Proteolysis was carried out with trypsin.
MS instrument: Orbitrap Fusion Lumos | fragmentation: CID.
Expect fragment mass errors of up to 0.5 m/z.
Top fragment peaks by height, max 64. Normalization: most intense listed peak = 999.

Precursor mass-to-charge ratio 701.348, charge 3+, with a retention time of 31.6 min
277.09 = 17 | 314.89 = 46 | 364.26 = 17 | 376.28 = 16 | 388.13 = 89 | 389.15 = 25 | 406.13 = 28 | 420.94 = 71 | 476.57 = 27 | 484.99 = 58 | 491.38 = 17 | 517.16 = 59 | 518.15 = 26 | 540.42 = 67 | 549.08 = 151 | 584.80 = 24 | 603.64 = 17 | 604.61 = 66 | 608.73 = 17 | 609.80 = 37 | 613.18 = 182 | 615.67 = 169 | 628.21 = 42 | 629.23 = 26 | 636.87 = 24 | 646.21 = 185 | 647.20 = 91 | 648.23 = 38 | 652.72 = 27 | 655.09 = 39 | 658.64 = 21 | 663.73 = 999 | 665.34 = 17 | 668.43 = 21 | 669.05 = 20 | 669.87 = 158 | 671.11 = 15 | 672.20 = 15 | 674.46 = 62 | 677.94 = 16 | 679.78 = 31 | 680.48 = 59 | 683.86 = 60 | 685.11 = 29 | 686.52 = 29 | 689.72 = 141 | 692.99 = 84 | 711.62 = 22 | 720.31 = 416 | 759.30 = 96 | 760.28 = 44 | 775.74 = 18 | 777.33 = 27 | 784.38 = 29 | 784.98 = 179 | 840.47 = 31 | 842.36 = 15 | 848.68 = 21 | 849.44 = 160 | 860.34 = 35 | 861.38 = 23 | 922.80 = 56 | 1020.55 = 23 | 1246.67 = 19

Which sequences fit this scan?
- EEM(ox)EEITQQQLVHDK(tmt), probability 0.99

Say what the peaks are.
663.73: y9²⁺, 720.31: y10²⁺, 646.21: b5-H2O, 613.18: y8²⁺, 615.67: y13³⁺, 849.44: y12²⁺, 549.08: y7²⁺, 759.30: b6-H2O, 647.20: b5-H2O isotope, 388.13: b3-H2O, 420.94: y5²⁺, 517.16: b4-H2O, 484.99: y6²⁺, 314.89: y3²⁺, 760.28: b6-H2O isotope, 860.34: b7-H2O, 840.47: y5, 784.38: y11²⁺, 406.13: b3, 777.33: b6, 518.15: b4-H2O isotope, 389.15: b3-H2O isotope, 861.38: b7-H2O isotope

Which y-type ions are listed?
y3, y5, y6, y7, y8, y9, y10, y11, y12 and y13.

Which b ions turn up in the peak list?
b3 and b6.

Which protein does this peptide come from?
Serine/threonine-protein kinase mTOR (MTOR, P42345), residues 284 to 298.